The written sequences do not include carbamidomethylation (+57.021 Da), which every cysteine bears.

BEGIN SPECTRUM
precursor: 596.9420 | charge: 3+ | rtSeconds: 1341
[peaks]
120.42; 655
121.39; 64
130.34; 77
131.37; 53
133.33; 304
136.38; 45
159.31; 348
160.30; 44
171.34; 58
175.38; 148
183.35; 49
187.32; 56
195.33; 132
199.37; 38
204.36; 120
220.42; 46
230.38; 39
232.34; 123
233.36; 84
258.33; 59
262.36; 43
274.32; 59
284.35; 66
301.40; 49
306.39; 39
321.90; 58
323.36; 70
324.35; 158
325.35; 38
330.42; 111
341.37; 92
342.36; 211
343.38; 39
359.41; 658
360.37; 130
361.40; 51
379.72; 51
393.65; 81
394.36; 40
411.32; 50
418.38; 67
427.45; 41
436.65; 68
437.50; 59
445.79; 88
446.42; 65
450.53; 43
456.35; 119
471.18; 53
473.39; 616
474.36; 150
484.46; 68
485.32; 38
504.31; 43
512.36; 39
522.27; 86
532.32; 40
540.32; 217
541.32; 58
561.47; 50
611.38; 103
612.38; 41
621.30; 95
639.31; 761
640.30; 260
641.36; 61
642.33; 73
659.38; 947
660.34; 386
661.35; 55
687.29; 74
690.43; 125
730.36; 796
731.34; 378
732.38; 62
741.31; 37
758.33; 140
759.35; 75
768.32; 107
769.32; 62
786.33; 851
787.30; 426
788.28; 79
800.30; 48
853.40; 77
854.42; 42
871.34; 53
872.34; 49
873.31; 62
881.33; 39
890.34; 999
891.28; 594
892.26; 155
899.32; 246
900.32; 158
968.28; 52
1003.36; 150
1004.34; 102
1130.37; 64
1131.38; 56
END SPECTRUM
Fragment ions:
mz,ion
175.38,y1
359.41,y3
473.39,y4
659.38,y5
330.42,y5++
730.36,y6
890.34,y7
445.79,y7++
1003.36,y8
195.33,b2
324.35,b3
411.32,b4
540.32,b5
639.31,b6
786.33,b7
393.65,b7++
899.32,b8
341.37,y3-H2O
342.36,y3-NH3
456.35,y4-NH3
522.27,b5-H2O
621.30,b6-H2O
768.32,b7-H2O
611.38,a6
120.42,immonium F
159.31,immonium W
360.37,y3 isotope
474.36,y4 isotope
541.32,b5 isotope
640.30,b6 isotope
660.34,y5 isotope
731.34,y6 isotope
769.32,b7-H2O isotope
787.30,b7 isotope
891.28,y7 isotope
900.32,b8 isotope
1004.34,y8 isotope
Proposed peptide: GHESEVFICAWNPSR
ID confidence: firm, 99%
Mods: only the fixed ones | Error: -0.4 ppm | Intensity explained: 74% | Bonds covered: 12 of 14 | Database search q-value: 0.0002 | Protein match: F-box-like/WD repeat-containing protein ebi (ebi, Q95RJ9) | Location: 353-367 | Species: Drosophila melanogaster | Residues the ladder does not order: G1-H2, P13-S14

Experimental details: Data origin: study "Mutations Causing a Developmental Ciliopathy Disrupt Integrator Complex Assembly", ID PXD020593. Species listed for the study: Drosophila melanogaster and Homo sapiens. Digested with trypsin. Run on Orbitrap Fusion. Expect fragment mass errors of up to 0.5 m/z.